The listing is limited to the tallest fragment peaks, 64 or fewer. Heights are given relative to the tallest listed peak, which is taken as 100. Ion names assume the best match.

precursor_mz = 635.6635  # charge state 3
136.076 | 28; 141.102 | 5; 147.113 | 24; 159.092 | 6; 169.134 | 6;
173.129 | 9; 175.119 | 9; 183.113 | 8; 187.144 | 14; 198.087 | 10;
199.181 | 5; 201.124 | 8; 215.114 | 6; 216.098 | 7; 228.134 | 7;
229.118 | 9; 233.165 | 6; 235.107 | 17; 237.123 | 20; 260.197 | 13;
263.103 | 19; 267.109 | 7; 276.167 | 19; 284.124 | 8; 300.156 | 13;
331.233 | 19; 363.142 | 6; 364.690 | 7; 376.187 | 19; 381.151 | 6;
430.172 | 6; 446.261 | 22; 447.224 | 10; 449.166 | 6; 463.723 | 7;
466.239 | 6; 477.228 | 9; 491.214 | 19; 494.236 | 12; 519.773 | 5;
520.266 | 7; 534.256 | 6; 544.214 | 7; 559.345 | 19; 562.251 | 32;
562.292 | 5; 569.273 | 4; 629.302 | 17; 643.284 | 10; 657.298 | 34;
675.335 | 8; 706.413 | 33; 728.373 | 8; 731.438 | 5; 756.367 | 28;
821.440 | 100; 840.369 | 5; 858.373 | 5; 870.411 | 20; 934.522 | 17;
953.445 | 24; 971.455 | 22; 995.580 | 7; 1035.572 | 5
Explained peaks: 147.113 is y1 +K, 260.197 is y2 +I, 331.233 is y3 +A, 446.261 is y4 +D, 559.345 is y5 +L, 706.413 is y6 +F, 821.440 is y7 +D, 934.522 is y8 +L, 1035.572 is y9 +T, 228.134 is b2 +LN, 494.236 is b4 +EH, 657.298 is b5 +Y, 756.367 is b6 +V, 870.411 is b7 +N, 971.455 is b8 +T, 953.445 is b8-H2O, 477.228 is b8-H2O++, 534.256 is b9-NH3++, 466.239 is a4, 629.302 is a5, 728.373 is a6, 198.087 is internal-NT-H2O, 201.124 is internal-LD-CO, 216.098 is internal-NT, 229.118 is internal-LD, 235.107 is internal-DF-CO, 263.103 is internal-DF, 267.109 is internal-EH, 300.156 is internal-LDA, 363.142 is internal-NEH-H2O, 376.187 is internal-LDF, 381.151 is internal-NEH, 430.172 is internal-EHY, 447.224 is internal-FLDA, 491.214 is internal-DFLD, 544.214 is internal-NEHY, 136.076 is imm. Y
Sequence: LNEHYVNTLDFLDAIK (firm)
Modified residues: none; Elemental formula: C87H133N21O27; Calculated monoisotopic mass: 1903.9680 Da; Bonds covered: 13 of 15; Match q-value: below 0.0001; Protein match: Isocitrate dehydrogenase [NADP] (LOC127351665, A0A8P4KP57); Observed mass: 1903.969 Da

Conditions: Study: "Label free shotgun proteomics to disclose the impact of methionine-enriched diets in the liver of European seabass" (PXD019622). The analysed material came from Dicentrarchus labrax. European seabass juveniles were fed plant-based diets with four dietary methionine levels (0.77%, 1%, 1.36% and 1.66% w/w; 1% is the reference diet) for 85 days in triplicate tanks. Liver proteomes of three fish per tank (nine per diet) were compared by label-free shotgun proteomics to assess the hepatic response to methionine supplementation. Sample details: material: liver; time: 85 days of feeding. Enzyme used for proteolysis: trypsin. The spectra were recorded on Q Exactive.